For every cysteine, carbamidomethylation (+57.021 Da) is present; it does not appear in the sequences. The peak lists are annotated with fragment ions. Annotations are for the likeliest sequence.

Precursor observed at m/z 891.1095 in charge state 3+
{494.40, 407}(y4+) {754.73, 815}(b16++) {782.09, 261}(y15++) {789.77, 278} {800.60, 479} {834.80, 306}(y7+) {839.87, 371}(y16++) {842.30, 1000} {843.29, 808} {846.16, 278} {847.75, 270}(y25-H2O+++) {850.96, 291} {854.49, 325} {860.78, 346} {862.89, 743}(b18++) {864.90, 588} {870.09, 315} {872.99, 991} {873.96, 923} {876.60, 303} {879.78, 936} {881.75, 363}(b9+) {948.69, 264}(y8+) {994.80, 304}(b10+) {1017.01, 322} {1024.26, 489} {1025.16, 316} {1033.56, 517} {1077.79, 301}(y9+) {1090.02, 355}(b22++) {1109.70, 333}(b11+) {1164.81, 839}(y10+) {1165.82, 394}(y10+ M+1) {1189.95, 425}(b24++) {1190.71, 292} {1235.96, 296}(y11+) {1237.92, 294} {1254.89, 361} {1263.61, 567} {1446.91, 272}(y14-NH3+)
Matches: {"LHGGSPANFLDVGGNASENQVIEAFK": 0.90}
Mods: none | Formula: C117H179N33O39 | Monoisotopic mass: 2670.3038 Da | Error: +1.1 ppm | Share of listed intensity explained: 40% | Bond coverage: 10 of 25 | Stretches of unproven order: L1-F9, V12-N15, Q20-I22, E23-A24, F25-K26

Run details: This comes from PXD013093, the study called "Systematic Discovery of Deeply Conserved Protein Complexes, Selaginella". Derived from Selaginella moellendorffii. Native extract in Tris/NaCl/NP40 buffer; SEC or triple-column ion exchange (PolyWax, PolyWax, PolyCAT) HPLC fractionation; SP3 or ultrafiltration buffer exchange, reduction/alkylation, trypsin digest, C18 desalting; 75 min data-dependent LC-MS/MS on Orbitrap Fusion/Lumos. Sample details: run type: fraction series; material: green tissue; extract: native protein extract, size exclusion chromatography; fraction: SEC fraction 33. Cleaved with trypsin. Run on Orbitrap Fusion Lumos. Fragments were measured at unit resolution, so match them within 0.5 m/z.